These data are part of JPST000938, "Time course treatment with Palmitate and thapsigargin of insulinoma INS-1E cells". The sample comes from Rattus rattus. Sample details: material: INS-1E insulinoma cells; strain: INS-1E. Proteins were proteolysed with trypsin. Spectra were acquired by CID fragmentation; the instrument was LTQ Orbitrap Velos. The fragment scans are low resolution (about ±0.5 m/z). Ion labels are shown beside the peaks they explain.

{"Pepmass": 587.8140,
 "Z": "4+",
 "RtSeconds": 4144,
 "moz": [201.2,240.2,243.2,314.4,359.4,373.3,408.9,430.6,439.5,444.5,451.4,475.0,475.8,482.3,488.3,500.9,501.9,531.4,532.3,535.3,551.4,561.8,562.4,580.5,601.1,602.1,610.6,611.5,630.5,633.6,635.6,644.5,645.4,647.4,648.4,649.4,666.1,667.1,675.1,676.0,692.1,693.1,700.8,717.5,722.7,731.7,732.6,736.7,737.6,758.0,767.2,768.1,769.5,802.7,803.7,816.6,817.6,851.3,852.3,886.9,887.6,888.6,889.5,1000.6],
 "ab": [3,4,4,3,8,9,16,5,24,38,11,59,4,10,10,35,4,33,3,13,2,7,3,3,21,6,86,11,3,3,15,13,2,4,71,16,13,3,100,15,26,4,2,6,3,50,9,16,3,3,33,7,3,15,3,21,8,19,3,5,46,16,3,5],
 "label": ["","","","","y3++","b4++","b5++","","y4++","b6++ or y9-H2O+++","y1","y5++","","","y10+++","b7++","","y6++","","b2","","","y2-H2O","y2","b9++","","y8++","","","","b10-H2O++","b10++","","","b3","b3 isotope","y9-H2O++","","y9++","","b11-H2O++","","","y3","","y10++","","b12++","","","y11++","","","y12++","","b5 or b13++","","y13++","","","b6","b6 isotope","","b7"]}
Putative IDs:
  [iTRAQ8plex]-DDLPAALEASIAC[Carbamidomethyl]HEK[iTRAQ8plex] (confidence 99%)
Theoretical neutral mass: 2347.2303 Da
Explained intensity: 85%
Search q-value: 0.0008
Measured neutral mass: 2347.227 Da
Stretches of unproven order: D1-D2